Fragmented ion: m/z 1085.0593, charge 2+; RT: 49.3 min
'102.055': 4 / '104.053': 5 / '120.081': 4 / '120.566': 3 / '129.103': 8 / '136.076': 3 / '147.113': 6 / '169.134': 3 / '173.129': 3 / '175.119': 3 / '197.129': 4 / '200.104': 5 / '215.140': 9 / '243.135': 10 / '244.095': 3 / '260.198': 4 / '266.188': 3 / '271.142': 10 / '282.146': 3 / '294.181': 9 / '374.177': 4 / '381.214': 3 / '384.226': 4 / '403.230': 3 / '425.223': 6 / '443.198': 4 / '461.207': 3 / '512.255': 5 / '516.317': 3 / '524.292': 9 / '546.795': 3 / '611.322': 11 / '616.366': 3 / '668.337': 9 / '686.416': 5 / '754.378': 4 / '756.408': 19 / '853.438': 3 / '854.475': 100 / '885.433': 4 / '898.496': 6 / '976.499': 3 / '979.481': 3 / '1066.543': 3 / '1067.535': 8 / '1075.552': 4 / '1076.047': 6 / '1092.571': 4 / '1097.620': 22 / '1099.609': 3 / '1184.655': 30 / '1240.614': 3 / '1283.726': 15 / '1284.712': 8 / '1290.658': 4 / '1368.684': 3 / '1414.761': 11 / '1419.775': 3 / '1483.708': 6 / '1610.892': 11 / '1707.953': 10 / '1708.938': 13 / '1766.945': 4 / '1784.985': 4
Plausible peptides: {"YYRDEQVIGMIDGILNAAK": "90%"}
Chemical formula: C96H153N25O30S
Error: +4.8 ppm
Matched intensity: 13%
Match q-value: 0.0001
Taxon: Methanococcus maripaludis
Precursor neutral mass: 2168.104 Da
Order taken from the database: Y1-I8, G9-I11, G13-I14, N16-A17
Labelled peaks: 102.055 is imm. E, 104.053 is imm. M, 129.103 is y1-H2O, 136.076 is imm. Y, 147.113 is y1, 403.230 is y4, 516.317 is y5, 686.416 is y7, 976.499 is b17++, 1067.535 is b8, 1076.047 is precursor-H2O++, 1368.684 is b11, 1483.708 is b12
Probably mixed in: EIMSPPVMVSPEAALNELIK, 2+, precursor 1084.58. Ions: 243.135 is b2, 260.198 is y2, 374.177 is b3, 461.207 is b4, 885.433 is b8, 1184.655 is y11, 1283.726 is y12, 1610.892 is y15, 1707.953 is y16

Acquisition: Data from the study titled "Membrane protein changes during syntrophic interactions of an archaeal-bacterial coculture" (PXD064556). Species in the dataset: Nitratidesulfovibrio vulgaris str. Hildenborough and Methanococcus maripaludis S2. Experimental condition: treatment: monoculture; material: whole cells; medium: CCMA medium, anaerobic, 37 °C; time: stationary phase. The peptides come from proteins digested with trypsin. Fragment spectra were generated by HCD and measured on Orbitrap Exploris 480.